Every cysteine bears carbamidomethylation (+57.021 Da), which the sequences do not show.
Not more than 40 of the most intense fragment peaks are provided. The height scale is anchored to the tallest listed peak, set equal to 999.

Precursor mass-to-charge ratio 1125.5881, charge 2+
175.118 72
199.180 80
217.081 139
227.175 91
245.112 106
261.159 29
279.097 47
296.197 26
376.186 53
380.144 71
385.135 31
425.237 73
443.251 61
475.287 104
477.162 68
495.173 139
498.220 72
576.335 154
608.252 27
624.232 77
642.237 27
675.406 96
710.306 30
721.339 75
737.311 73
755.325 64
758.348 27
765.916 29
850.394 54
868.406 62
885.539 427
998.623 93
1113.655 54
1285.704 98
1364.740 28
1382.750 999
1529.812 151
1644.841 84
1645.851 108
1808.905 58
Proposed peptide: LLSEYDFPGDDIPIVTGSALK, probability 0.90
Chemical formula: C103H160N22O34 | Calculated monoisotopic mass: 2249.1467 Da | Bonds covered: 12 of 20 | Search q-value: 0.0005 | Observed mass: 2249.162 Da | Termini: one end was not made by the enzyme
Assigned peaks:
175.118 72 unassigned
199.180 80 a2
217.081 139 int(SE)
227.175 91 b2
245.112 106 unassigned
261.159 29 unassigned
279.097 47 int(YD)
296.197 26 b3-H2O
376.186 53 unassigned
380.144 71 int(SEY)
385.135 31 int(PGDD)
425.237 73 b4-H2O
443.251 61 b4
475.287 104 y5
477.162 68 unassigned
495.173 139 int(SEYD)
498.220 72 int(PGDDI)
576.335 154 y6
608.252 27 unassigned
624.232 77 unassigned
642.237 27 unassigned
675.406 96 y7
710.306 30 unassigned
721.339 75 b6
737.311 73 unassigned
755.325 64 unassigned
758.348 27 unassigned
765.916 29 unassigned
850.394 54 b7-H2O
868.406 62 b7
885.539 427 y9
998.623 93 y10
1113.655 54 y11
1285.704 98 y13
1364.740 28 y14-H2O
1382.750 999 y14
1529.812 151 y15
1644.841 84 y16
1645.851 108 y16 M+1
1808.905 58 unassigned

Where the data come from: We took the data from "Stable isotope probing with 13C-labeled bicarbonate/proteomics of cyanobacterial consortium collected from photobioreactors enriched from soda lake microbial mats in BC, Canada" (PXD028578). The sample analysed here came from Phormidium sp. OSCR. Stable isotope probing with 13C-bicarbonate combined with metaproteomics was used to follow carbon transfer from the cyanobacterium Candidatus Phormidium alkaliphilum to heterotrophic members of an alkaliphilic soda-lake consortium. Cultures from a stirred photobioreactor received 2% 13C bicarbonate under a 16:8 h light:dark cycle. Samples were taken initially and at the end of each day and night over two days. The sample: material: cell pellet; treatment: 13C-bicarbonate (2% 13C); setting: stirred photobioreactor, 16:8 h light:dark. Enzyme: trypsin. Recorded with HCD fragmentation (instrument: Q Exactive).